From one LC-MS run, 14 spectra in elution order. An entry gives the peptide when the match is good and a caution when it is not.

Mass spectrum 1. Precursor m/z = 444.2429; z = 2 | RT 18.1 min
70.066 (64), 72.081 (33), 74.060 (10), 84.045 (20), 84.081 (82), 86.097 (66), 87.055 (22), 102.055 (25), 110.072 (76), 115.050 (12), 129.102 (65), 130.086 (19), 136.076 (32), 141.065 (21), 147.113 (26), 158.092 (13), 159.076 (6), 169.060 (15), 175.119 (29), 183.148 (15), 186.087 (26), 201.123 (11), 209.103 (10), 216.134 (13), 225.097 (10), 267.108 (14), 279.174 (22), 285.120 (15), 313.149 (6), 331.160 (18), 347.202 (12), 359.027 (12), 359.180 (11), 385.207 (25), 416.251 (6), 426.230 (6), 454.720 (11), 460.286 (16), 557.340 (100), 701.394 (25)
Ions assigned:
  70.066 imm P
  74.060 imm T
  86.097 imm L/I
  87.055 imm N
  158.092 a2
  169.060 b2-NH3
  175.119 y1
  186.087 b2
  225.097 b3-H2O
  279.174 y5++
  347.202 y3
  460.286 y4
  557.340 y5
  701.394 y7
Peptide matches:
* ANGSPIATR via the M+1 peak (firm)
Modified residues: none
Explained intensity: 42%
Organism: Mytilus edulis
Measured neutral mass: 886.471 Da (M+1 peak)

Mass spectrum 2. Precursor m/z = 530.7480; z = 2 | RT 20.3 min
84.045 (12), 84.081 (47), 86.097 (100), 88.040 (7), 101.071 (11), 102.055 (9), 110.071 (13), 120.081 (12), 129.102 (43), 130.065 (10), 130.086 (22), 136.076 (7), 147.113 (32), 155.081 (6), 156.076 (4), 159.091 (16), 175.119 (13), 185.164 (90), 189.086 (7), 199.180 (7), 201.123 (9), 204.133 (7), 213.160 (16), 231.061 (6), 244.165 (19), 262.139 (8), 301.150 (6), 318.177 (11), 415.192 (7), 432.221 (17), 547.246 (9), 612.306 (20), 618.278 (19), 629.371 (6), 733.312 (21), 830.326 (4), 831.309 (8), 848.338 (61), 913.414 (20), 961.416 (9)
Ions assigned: none made
Peptide matches: not identified
Measured neutral mass: 1059.481 Da

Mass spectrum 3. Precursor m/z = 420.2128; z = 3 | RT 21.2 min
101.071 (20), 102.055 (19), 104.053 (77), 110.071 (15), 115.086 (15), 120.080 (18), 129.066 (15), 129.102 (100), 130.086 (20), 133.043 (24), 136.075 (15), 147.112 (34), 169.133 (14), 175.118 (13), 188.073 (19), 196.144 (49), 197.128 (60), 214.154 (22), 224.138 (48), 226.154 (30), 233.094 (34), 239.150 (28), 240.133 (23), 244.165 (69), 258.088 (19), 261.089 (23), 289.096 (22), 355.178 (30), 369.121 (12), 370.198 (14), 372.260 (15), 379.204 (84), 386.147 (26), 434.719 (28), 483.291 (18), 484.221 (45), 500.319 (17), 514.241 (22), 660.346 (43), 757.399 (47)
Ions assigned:
  101.071 a1
  102.055 imm E
  104.053 imm M
  129.102 y1-H2O
  130.086 y1-NH3
  133.043 imm C(cam)
  147.112 y1
  214.154 a2
  224.138 b2-H2O
  226.154 y2-H2O
  233.094 internal ME-CO
  244.165 y2
  258.088 internal PC[+57.0215]
  261.089 internal ME
  289.096 internal C[+57.0215]Q
  355.178 b3-H2O
  372.260 y3
  379.204 y6++
  386.147 internal PC[+57.0215]Q
  434.719 y7-H2O++
  483.291 y4-NH3
  484.221 b4-H2O
  500.319 y4
  514.241 internal PC[+57.0215]QK
  660.346 y5
  757.399 y6
Peptide matches:
* QLMEPC[+57.0215]QKPK (firm)
Modified residues: carbamidomethylation on C6
Explained intensity: 75%
Organism: Mytilus edulis
Measured neutral mass: 1257.617 Da

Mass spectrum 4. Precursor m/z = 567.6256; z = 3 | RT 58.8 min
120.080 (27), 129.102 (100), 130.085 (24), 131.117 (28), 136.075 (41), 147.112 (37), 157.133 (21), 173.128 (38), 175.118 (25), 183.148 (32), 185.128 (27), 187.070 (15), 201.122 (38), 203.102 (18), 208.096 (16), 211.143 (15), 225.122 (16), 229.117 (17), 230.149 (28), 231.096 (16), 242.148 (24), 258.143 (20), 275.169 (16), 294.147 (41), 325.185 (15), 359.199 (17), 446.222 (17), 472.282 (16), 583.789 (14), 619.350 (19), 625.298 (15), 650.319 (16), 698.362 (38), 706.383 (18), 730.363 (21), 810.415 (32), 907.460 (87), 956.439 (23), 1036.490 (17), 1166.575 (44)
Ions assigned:
  129.102 y1-H2O
  130.085 y1-NH3
  147.112 y1
  225.122 b2-NH3
  230.149 y2-CH4SO
  242.148 b2
  294.147 y2
  625.298 y11++
  650.319 y6
  698.362 y13-CH4SO++
  730.363 y13++
  1036.490 y9
Peptide matches:
* IQPINVDRN[+0.9840]GAIDM[+15.9949]K (fair)
* IQPIN[+0.9840]VDRNGAIDM[+15.9949]K (speculative)
The peaks do not settle the modification site.
Organism: Mytilus edulis
Measured neutral mass: 1699.855 Da

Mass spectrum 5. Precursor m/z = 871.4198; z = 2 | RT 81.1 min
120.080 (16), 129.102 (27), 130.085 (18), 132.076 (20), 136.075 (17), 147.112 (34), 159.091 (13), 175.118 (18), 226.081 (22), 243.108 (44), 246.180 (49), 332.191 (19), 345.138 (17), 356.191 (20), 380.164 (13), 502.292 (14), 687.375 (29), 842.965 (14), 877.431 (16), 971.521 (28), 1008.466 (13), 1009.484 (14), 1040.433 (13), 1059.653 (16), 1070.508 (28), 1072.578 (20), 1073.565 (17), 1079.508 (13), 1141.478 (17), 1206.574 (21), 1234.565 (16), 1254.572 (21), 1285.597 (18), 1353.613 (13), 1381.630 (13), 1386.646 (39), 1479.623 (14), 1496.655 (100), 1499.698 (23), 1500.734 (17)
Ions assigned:
  120.080 imm F
  129.102 y1-H2O
  130.085 y1-NH3
  147.112 y1
  226.081 b2-NH3
  243.108 b2
  246.180 y2
  356.191 b3
  1070.508 y9
  1206.574 a11
  1234.565 b11
  1285.597 y11
  1381.630 b12
  1386.646 y12
  1479.623 b13-NH3
  1496.655 b13
Peptide matches:
* NQLTTNPENTVFDVK plus a sodium ion in place of a proton (+21.982 Da), site not determined (good)
Measured neutral mass: 1740.825 Da

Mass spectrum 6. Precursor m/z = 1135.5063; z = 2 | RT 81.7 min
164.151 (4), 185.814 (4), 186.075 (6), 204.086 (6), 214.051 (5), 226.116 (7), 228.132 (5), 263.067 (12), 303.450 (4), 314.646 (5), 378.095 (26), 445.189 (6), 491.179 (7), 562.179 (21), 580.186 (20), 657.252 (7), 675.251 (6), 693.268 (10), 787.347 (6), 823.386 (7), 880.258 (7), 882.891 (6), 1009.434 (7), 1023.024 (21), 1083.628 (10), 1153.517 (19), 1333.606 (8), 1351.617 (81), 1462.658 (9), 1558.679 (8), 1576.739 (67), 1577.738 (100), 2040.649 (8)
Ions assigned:
  675.251 b5-NH3
  787.347 y7-NH3
  1462.658 y12
  1577.738 y13
Peptide matches:
* MNPWYDFWLPDLDGQEDK via the M+1 peak (speculative)
* MN[+0.9840]PWYDFWLPDLDGQEDK (speculative)
The extra dalton could be deamidation or an isotope peak.
Measured neutral mass: 2268.998 Da (M+1 peak)

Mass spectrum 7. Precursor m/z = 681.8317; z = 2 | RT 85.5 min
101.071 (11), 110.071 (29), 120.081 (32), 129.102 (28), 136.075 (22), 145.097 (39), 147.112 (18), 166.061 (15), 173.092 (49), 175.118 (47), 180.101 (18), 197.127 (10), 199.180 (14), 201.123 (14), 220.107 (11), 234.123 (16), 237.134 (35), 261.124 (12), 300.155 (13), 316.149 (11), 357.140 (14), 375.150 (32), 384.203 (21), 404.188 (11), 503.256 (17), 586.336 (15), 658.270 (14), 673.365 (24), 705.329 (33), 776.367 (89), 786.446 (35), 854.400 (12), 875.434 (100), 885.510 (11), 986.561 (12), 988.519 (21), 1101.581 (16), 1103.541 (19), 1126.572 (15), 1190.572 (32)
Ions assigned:
  145.097 a2
  173.092 b2
  175.118 y1
  316.149 internal SDI
  357.140 b4-H2O
  375.150 b4
  404.188 y3
  503.256 y4
  705.329 y5
  776.367 y6
  875.434 y7
  988.519 y8
  1103.541 y9
  1190.572 y10
Peptide matches:
* TASDIVAW[+15.9949]VNDR (good)
Modified residues: oxidation on W8
Explained intensity: 52%
Organism: Mytilus edulis
Measured neutral mass: 1361.649 Da

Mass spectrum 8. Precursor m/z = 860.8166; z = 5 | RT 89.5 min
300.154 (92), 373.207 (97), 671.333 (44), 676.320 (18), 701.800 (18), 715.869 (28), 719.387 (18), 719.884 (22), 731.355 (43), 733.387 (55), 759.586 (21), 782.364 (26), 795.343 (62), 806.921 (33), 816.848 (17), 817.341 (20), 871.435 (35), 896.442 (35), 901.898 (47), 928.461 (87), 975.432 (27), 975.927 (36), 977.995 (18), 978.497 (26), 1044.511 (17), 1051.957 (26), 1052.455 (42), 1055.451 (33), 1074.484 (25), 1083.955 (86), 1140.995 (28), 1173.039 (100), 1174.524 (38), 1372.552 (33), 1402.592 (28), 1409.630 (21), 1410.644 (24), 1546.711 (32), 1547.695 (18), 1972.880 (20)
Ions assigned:
  300.154 internal GIE
  373.207 y3
  671.333 b6
  733.387 b14++
  782.364 y21+++
  806.921 b15++
  871.435 b16++
  896.442 b8
  928.461 b17++
  977.995 b18++
  978.497 b18++ iso1
  1044.511 y9
  1173.039 y21++
  1409.630 y12
  1410.644 y12 iso1
  1546.711 y13
Peptide matches:
* KGIENEPQKVEGGVFENVPTSEEGVVHSYDAQEETLPEK via the M+1 peak (good)
Modified residues: none
Explained intensity: 50%
Organism: Mytilus edulis
Measured neutral mass: 4299.047 Da (M+1 peak)

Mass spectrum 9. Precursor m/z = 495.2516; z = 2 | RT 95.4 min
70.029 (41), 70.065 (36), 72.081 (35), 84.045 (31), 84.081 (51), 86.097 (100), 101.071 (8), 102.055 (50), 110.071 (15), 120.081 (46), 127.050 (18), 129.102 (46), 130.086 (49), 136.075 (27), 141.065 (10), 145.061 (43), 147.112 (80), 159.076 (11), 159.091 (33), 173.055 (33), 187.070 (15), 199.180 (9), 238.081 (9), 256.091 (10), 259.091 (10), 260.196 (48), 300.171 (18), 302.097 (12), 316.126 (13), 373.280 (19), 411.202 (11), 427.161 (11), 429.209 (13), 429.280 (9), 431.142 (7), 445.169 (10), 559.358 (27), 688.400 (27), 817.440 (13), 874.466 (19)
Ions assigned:
  84.045 imm E-H2O
  84.081 imm K-NH3
  86.097 imm L/I
  102.055 imm E
  129.102 y1-H2O
  130.086 y1-NH3
  145.061 a2
  147.112 y1
  159.076 internal GE-CO
  159.091 imm W
  173.055 b2
  187.070 internal GE
  259.091 internal EE
  260.196 y2
  300.171 internal WL
  302.097 b3
  316.126 internal EW
  373.280 y3
  411.202 internal EWL-H2O
  427.161 internal EEW-H2O
  429.209 internal EWL
  431.142 b4
  445.169 internal EEW
  559.358 y4
  688.400 y5
  817.440 y6
  874.466 y7
Peptide matches:
* N[+0.9840]GEEWLIK (firm)
Modified residues: deamidation on N1
Explained intensity: 75%
Measured neutral mass: 988.489 Da

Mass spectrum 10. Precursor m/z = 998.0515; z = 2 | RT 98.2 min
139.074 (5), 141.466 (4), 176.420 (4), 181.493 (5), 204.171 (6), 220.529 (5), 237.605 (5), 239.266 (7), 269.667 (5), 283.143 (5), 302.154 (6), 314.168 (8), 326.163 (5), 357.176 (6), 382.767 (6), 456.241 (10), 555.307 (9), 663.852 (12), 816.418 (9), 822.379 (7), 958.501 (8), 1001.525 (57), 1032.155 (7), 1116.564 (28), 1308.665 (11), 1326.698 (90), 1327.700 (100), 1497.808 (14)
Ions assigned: none made
Peptide matches: no confident match
Measured neutral mass: 1994.088 Da

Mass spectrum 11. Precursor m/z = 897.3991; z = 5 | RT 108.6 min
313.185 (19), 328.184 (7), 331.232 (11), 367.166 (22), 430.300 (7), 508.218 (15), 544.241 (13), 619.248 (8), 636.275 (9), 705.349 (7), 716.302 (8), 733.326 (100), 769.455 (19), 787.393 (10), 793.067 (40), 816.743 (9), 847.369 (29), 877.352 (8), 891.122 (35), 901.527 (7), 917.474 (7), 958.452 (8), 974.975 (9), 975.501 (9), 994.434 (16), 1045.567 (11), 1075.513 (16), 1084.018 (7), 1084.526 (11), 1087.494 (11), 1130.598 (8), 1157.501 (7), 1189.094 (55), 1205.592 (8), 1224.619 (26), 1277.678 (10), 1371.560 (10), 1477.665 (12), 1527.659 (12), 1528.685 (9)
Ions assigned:
  328.184 b3
  367.166 y6++
  508.218 y4
  619.248 y5-NH3
  636.275 y5
  716.302 y6-NH3
  733.326 y6
  847.369 y7
  994.434 y8
  1157.501 y9
Peptide matches:
* VLDSSYDFDDDKTDGYKDFYQQGHIPSSVYFNPQNC[+57.0215]SK via the M+3 peak (tentative)
Measured neutral mass: 4481.959 Da (M+3 peak)

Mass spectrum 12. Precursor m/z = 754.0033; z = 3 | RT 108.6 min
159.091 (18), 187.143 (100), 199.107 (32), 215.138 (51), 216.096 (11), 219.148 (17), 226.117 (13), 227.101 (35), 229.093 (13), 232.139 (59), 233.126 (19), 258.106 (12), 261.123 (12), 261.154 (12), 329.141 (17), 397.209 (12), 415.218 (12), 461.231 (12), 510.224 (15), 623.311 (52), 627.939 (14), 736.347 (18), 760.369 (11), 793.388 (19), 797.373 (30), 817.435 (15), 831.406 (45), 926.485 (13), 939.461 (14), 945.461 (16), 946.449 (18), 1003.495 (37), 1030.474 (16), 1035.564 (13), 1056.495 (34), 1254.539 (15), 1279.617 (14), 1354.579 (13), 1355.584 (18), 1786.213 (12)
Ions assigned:
  159.091 imm W
  187.143 a2
  199.107 internal PE-CO
  215.138 b2
  216.096 internal NT
  227.101 internal PE
  232.139 y2
  233.126 internal YP-CO
  261.123 internal YP
  510.224 y4
  623.311 y5
  760.369 y6
  831.406 y7
  1354.579 y11
  1355.584 y11 iso1
Peptide matches:
* TIYPEWNTC[+57.0215]FDAHLYDGR via the M+2 peak (fair)
* TIYPEWN[+0.9840]TC[+57.0215]FDAHLYDGR via the M+1 peak (speculative)
The extra dalton could be deamidation or an isotope peak.
Measured neutral mass: 2258.988 Da (M+2 peak)

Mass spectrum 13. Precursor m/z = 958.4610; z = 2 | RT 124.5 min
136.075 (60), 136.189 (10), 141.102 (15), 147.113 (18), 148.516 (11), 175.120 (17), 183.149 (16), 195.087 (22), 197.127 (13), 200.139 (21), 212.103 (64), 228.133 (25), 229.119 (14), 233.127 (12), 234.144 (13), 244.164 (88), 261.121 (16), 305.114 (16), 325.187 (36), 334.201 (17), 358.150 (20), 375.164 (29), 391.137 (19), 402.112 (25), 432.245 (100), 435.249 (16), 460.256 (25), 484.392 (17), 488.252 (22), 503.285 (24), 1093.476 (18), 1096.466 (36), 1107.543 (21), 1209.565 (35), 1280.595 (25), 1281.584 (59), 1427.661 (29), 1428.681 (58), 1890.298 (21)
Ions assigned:
  136.075 imm Y
  147.113 y1
  200.139 internal NI-CO
  212.103 internal PN
  228.133 internal NI
  233.127 a2
  234.144 y2
  261.121 b2
  325.187 internal PNI
  375.164 b3
  432.245 y4
  460.256 a4
  488.252 b4
  503.285 y5
  1096.466 y10
  1209.565 y11
  1280.595 y12
  1281.584 b11-NH3
  1427.661 y13
Peptide matches:
* YPNIFAIGDC[+57.0215]FNAPTSK via the M+1 peak (firm)
Modified residues: carbamidomethylation on C10
Explained intensity: 59%
Organism: Mytilus edulis
Measured neutral mass: 1914.907 Da (M+1 peak)

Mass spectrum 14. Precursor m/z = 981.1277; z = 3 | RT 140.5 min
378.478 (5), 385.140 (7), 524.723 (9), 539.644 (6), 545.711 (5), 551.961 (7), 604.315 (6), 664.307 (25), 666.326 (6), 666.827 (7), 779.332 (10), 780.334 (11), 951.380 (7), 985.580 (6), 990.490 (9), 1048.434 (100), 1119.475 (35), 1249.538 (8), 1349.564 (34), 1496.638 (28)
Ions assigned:
  524.723 y8++
  604.315 b6
  664.307 y4
  666.326 b12++
  666.827 b12++ iso1
  779.332 y5
  780.334 y5 iso1
  951.380 y7
  990.490 b9
  1048.434 y8
  1119.475 y9
  1349.564 y11
  1496.638 y12
Peptide matches:
* AGFSQIKEELNNLFTEAPGDDYYYR via the M+1 peak (fair)
* AGFSQIKEELN[+0.9840]NLFTEAPGDDYYYR (speculative)
* AGFSQIKEELNN[+0.9840]LFTEAPGDDYYYR (speculative)
The extra dalton could be deamidation or an isotope peak.
Measured neutral mass: 2940.361 Da (M+1 peak)

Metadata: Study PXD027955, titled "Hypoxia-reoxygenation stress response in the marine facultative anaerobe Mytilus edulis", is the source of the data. The sample was taken from Mytilus edulis. The protease here was trypsin. Instrument: Q Exactive.